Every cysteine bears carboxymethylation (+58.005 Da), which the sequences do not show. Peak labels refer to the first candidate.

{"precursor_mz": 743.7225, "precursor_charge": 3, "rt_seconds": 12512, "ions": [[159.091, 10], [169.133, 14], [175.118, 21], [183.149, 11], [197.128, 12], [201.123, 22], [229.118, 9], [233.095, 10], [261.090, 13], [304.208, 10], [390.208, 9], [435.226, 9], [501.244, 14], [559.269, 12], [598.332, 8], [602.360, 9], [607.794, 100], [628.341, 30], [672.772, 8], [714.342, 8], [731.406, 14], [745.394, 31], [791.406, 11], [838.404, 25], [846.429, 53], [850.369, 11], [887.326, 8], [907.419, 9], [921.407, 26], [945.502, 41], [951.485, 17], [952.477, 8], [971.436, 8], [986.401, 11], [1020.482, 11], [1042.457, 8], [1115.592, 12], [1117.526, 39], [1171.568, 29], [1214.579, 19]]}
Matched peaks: {"175.12": "y1 +R", "602.36": "y5", "731.41": "y6 +E", "846.43": "y7 +N[Deamidated]", "945.50": "y8 +V", "1115.59": "y10 +GI", "838.40": "b9", "951.49": "b10 +I", "1171.57": "b12 +YG"}
Candidate sequences:
* IGSHITGGDIYGIVN[Deamidated]ENSLIR (very likely, 90%)
Elemental formula: C97H157N27O33
Monoisotopic mass: 2228.1437 Da
Precursor error: +0.9 ppm
Bond coverage: 9 of 20
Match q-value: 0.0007
Order taken from the database: I1-D9, N17-I20

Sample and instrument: The study covers Callithrix jacchus and Mus musculus. The study tracks how the protein composition of the postsynaptic density changes during brain development in mice (2 to 12 weeks) and common marmosets (0 to 24 months) using label-free proteomics of purified postsynaptic density fractions. This dataset holds a single marmoset brain run, so it supports no within-dataset comparison. Experimental condition: health: normal; time: adult; extract: postsynaptic density fraction. The digesting enzyme was trypsin. Instrument and fragmentation method: Q Exactive HF-X, HCD.